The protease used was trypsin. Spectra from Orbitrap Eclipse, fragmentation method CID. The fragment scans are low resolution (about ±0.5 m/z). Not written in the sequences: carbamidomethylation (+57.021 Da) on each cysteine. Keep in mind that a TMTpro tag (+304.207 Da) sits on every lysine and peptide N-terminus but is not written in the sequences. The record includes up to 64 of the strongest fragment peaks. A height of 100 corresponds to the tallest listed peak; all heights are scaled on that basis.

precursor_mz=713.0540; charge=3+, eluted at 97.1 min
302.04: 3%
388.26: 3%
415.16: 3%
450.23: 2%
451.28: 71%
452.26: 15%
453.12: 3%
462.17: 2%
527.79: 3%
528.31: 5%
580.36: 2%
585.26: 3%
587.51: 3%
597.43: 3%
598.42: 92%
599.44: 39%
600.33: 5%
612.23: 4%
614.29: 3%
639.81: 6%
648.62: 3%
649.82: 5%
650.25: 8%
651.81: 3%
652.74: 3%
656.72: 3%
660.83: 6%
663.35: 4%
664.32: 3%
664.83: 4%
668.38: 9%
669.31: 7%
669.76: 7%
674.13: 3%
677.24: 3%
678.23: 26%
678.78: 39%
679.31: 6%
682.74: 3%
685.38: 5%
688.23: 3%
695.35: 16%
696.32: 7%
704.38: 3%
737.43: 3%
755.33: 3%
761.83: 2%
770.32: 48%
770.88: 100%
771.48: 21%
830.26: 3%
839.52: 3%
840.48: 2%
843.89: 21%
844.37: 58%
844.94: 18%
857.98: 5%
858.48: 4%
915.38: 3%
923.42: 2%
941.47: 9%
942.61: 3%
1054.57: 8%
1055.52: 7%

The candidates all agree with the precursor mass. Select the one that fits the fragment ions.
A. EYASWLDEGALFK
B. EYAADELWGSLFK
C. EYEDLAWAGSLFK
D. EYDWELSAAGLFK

(A)
A count of matched b and y ions gives 9 for A, 5 for B, 5 for C and 5 for D.

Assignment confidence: 0.99
Identified fragments: 598.42: y2, 451.28: y1, 844.37: b12 2+, 770.32: b11 2+, 678.78: b9 2+, 599.44: y2 iso1, 452.26: y1 iso1, 668.38: b3, 941.47: b5, 1054.57: b6, 649.82: b8 2+, 737.43: b4-H2O, 755.33: b4, 942.61: b5 iso1, 527.79: b6 2+, 839.52: y5, 597.43: b2